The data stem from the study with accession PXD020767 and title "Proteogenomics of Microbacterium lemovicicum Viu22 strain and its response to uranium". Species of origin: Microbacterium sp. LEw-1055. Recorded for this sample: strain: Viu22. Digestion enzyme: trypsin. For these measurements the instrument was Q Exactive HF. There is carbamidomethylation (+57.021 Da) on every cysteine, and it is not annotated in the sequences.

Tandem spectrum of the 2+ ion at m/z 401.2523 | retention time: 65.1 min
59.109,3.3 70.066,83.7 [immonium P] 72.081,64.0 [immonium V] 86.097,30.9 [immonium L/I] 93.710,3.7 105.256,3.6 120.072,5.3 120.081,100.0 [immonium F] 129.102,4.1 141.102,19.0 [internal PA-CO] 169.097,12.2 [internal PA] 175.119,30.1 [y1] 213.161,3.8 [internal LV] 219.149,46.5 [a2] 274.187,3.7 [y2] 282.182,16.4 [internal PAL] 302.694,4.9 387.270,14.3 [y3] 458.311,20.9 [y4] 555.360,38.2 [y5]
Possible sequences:
- VFPALVR, probability 99%
Modified residues: none | Calculated mass: 800.4909 Da | Intensity explained: 95% | Precursor neutral mass: 800.490 Da